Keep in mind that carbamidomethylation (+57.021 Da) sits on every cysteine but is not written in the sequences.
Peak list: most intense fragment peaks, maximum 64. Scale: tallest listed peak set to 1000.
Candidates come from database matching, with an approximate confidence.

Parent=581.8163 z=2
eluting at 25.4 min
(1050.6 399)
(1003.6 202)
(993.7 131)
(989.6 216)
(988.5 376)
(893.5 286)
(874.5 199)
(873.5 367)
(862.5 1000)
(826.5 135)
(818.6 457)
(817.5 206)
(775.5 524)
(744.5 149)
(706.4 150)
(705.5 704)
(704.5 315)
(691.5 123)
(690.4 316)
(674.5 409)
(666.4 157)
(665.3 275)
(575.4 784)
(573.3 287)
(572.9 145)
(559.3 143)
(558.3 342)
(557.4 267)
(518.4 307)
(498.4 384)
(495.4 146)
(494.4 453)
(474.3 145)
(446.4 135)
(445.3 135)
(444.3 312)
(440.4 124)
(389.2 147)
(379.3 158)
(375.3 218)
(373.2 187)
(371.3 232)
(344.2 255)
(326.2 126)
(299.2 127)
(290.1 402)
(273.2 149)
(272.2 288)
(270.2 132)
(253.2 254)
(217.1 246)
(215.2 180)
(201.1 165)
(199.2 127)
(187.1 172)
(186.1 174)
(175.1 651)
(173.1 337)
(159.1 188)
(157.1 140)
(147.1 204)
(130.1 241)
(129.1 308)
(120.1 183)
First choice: IRLDFVEDR - 0.99
Modified residues: none | Formula: C51H83N15O16 | Theoretical neutral mass: 1161.6142 Da | Precursor error: +3.3 ppm | Share of listed intensity explained: 27% | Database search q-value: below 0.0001 | Taxon: Nitrosopumilus maritimus | Precursor neutral mass: 1161.618 Da | Residues the ladder does not order: I1-R2, L3-D4
Fragment matches:
120.1	imm F
157.1	y1-H2O
175.1	y1
253.2	b2-NH3
270.2	b2
290.1	y2
498.4	b4
518.4	y4
572.9	precursor-H2O(2+)
665.3	y5
666.4	y5 M+1
744.5	b6
873.5	b7
874.5	b7 M+1
893.5	y7
988.5	b8
989.6	b8 M+1

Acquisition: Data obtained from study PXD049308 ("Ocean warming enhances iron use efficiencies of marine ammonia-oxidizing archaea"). The biological source of the sample is Nitrosopumilus maritimus SCM1. Conditions of this sample: strain: SCM1; material: whole cells; medium: trace metal clean medium with 1 mM ammonia. Digestion: trypsin. Note that the instrument was Orbitrap Fusion. Fragments were measured at unit resolution, so match them within 0.5 m/z.